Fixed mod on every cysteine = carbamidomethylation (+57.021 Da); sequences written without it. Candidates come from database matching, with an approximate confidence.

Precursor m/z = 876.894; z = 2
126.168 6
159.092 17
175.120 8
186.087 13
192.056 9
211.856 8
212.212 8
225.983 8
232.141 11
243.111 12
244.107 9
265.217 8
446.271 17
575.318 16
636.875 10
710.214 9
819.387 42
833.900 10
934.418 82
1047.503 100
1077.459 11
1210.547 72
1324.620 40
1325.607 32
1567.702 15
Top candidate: GQGWNYLDEDETLGR 99%
Calculated mass: 1751.7751 Da; Share of listed intensity explained: 79%; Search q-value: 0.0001; Order not fixed by the main ion series: G1-Q2, E9-D10, T12-L13
Interpreted peaks:
126.168 6 unassigned
159.092 17 imm(W)
175.120 8 y1
186.087 13 b2
192.056 9 unassigned
211.856 8 unassigned
212.212 8 unassigned
225.983 8 unassigned
232.141 11 y2
243.111 12 b3
244.107 9 GW internal
265.217 8 unassigned
446.271 17 y4
575.318 16 y5
636.875 10 unassigned
710.214 9 unassigned
819.387 42 b7
833.900 10 unassigned
934.418 82 b8
1047.503 100 y9
1077.459 11 unassigned
1210.547 72 y10
1324.620 40 y11
1325.607 32 unassigned
1567.702 15 y13

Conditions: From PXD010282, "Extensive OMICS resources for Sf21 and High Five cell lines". The study covers Spodoptera frugiperda and Trichoplusia ni. Protease used: trypsin. Processing: isotope clusters collapsed and converted to charge 1; other peaks left as measured.